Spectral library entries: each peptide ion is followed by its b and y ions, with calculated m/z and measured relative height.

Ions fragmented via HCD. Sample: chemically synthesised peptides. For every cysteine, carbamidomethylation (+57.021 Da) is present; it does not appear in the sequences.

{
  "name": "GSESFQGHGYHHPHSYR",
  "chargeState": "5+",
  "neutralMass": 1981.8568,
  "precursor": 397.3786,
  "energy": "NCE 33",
  "m_z": [659.326, 330.167, 425.214, 562.273, 281.640, 577.268, 175.119, 145.061, 467.226, 796.385, 398.696, 449.875, 338.182, 430.867, 674.308, 266.133, 492.561, 645.797, 636.262, 548.757],
  "i": [100, 55, 38, 32, 25, 18, 17, 15, 13, 12, 10, 9, 8, 8, 7, 3, 3, 3, 3, 3],
  "ion": ["y5", "y5++", "y3", "y4", "y4++", "y9++", "y1", "b2", "y7++", "y6", "y6++", "y11+++", "y2", "y10+++", "y11++", "y6+++", "y12+++", "y10++", "b6", "y8++"]
}

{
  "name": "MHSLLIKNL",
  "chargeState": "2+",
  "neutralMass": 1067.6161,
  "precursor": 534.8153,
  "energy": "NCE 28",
  "m_z": [269.107, 800.524, 695.391, 582.307, 374.240, 246.145, 469.295, 356.139, 487.324, 823.486, 713.492, 132.102, 600.408, 469.223],
  "i": [100, 49, 41, 38, 32, 26, 23, 19, 12, 11, 10, 9, 7, 5],
  "ion": ["b2", "y7", "b6", "b5", "y3", "y2", "y8++", "b3", "y4", "b7", "y6", "y1", "y5", "b4"]
}

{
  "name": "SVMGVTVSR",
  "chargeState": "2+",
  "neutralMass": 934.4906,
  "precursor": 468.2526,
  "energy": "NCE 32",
  "m_z": [749.397, 618.357, 462.267, 187.108, 561.336, 175.119, 361.219, 262.151, 375.170, 281.171, 318.148],
  "i": [100, 77, 34, 30, 13, 11, 7, 3, 2, 1, 1],
  "ion": ["y7", "y6", "y4", "b2", "y5", "y1", "y3", "y2", "b4", "y5++", "b3"]
}

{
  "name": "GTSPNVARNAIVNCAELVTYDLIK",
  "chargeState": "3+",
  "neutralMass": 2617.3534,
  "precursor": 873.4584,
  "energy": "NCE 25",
  "m_z": [851.487, 752.419, 964.571, 1093.614, 1081.575, 1081.586, 1164.651, 1180.643, 1438.725, 727.862, 541.291, 827.902, 484.749, 651.371, 968.491, 590.825, 1324.682, 719.866, 647.847, 147.113, 1537.793, 1187.133, 763.381, 488.308, 1032.051, 662.844, 884.444, 1294.686, 260.197, 769.400, 373.281, 556.273, 933.978, 1230.649, 783.411, 159.076, 984.502, 897.454, 627.310, 861.461, 547.311, 457.204, 376.713],
  "i": [100, 100, 71, 69, 51, 51, 51, 43, 41, 39, 35, 32, 31, 31, 27, 27, 25, 24, 21, 19, 19, 18, 17, 17, 16, 15, 15, 14, 13, 11, 9, 8, 7, 6, 6, 5, 5, 5, 4, 4, 2, 2, 1],
  "ion": ["y7", "y6", "y8", "y9", "b11", "y19++", "y10", "b12", "y12", "b14++", "b11++", "b16++", "b10++", "y5", "b10", "b12++", "y11", "y12++", "b13++", "y1", "y13", "y21++", "b15++", "y4", "y18++", "y11++", "b17++", "b13", "y2", "y13++", "y3", "b6", "b18++", "y22++", "b8", "b2", "b19++", "b9", "b7", "y15++", "y9++", "b5", "y6++"]
}

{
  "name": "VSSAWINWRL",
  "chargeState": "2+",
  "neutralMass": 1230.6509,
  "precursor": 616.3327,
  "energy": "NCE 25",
  "m_z": [588.325, 701.409, 887.489, 1045.558, 474.282, 1132.590, 187.108, 958.526, 288.203, 531.256, 444.248, 345.177, 644.340, 566.799, 550.785, 758.383, 274.140, 523.283, 944.462, 479.767, 132.102],
  "i": [100, 77, 73, 57, 48, 34, 29, 25, 23, 17, 11, 10, 8, 7, 6, 5, 5, 5, 3, 3, 2],
  "ion": ["y4", "y5", "y6", "y8", "y3", "y9", "b2", "y7", "y2", "b5", "y6++", "b4", "b6", "y9++", "b9++", "b7", "b3", "y8++", "b8", "y7++", "y1"]
}

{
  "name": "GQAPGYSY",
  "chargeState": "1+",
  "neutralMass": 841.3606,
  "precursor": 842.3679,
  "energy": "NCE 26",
  "m_z": [586.251, 657.288, 574.262, 661.294, 257.124, 186.087, 432.177, 411.199, 269.113, 489.198, 354.177, 182.081],
  "i": [100, 21, 13, 7, 3, 2, 2, 1, 1, 1, 1, 1],
  "ion": ["y5", "y6", "b6", "b7", "b3", "b2", "y3", "b5", "y2", "y4", "b4", "y1"]
}

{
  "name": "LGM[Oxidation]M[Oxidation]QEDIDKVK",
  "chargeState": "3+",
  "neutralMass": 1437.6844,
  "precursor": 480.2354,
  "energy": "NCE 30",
  "m_z": [147.113, 663.307, 717.414, 489.303, 171.113, 246.181, 602.387, 374.276, 561.279, 301.697, 837.312, 318.148, 593.242, 974.515, 465.184, 634.797, 359.211],
  "i": [100, 61, 55, 50, 34, 29, 25, 22, 19, 11, 11, 10, 9, 8, 8, 6, 5],
  "ion": ["y1", "y11++", "y6", "y4", "b2", "y2", "y5", "y3", "y9++", "y5++", "b7", "b3", "b5", "y8", "b4", "y10++", "y6++"]
}

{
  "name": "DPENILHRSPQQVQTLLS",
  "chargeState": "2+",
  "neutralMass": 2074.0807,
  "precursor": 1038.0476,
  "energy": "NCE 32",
  "m_z": [821.918, 928.984, 872.442, 980.534, 985.526, 708.355, 757.889, 569.257, 456.173, 975.501, 1256.696, 1393.755, 1062.533, 819.400, 682.341, 1415.703, 1506.839, 1514.771, 110.071],
  "i": [100, 87, 72, 58, 52, 51, 47, 42, 37, 29, 27, 22, 22, 18, 16, 9, 8, 8, 4],
  "ion": ["b14++", "b16++", "b15++", "y17++", "b17++", "b12++", "b13++", "b5", "b4", "b8", "y11", "y12", "b9", "b7", "b6", "b12", "y13", "b13", "H immonium"]
}